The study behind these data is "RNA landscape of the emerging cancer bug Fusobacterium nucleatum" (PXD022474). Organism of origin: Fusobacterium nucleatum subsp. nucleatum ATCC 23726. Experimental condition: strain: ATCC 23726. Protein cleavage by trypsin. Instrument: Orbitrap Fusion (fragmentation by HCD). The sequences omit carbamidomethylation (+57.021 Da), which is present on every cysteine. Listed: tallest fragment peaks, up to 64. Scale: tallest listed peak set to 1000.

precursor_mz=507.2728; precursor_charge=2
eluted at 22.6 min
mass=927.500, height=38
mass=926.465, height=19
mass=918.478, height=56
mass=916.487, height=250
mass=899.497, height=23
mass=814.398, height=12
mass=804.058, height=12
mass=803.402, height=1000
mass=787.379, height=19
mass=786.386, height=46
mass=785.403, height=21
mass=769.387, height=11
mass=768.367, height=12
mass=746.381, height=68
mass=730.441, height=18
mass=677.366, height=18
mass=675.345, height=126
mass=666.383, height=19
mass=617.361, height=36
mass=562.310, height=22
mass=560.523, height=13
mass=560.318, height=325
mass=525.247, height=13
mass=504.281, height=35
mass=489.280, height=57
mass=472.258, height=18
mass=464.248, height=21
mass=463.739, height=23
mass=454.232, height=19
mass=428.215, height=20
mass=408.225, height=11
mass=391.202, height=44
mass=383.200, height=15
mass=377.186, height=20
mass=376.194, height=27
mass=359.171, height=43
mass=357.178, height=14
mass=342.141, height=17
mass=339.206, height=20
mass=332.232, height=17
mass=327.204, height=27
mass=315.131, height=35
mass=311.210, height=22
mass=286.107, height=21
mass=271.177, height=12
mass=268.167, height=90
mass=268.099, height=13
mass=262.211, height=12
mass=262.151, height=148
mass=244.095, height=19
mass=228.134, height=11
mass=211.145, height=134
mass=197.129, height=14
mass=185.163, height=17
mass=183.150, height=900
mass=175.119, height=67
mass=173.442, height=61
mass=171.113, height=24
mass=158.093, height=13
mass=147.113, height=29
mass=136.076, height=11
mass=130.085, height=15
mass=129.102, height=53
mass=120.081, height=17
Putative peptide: PIGADALNSR
Estimated probability: 99%
Modifications: none; Chemical formula: C42H72N14O15; Precursor mass error: +0.9 ppm; Intensity explained: 79%; Source protein: Oxidoreductase, 2-nitropropane dioxygenase family protein (HMPREF0397_0307, D5RAS2); Neutral mass: 1012.531 Da; Order not fixed by the main ion series: none
Peaks accounted for: y1-NH3 = 158.093 | int. IG = 171.113 | y1 = 175.119 | a2 = 183.150 | b2 = 211.145 | int. LN = 228.134 | int. GAD = 244.095 | y2 = 262.151 | b3 = 268.167 | a4 = 311.210 | int. GADA = 315.131 | b4 = 339.206 | int. IGAD = 357.178 | y3-NH3 = 359.171 | y3 = 376.194 | b5 = 454.232 | y4-NH3 = 472.258 | y4 = 489.280 | y5 = 560.318 | y6 = 675.345 | y7 = 746.381 | y8 = 803.402 | y9 = 916.487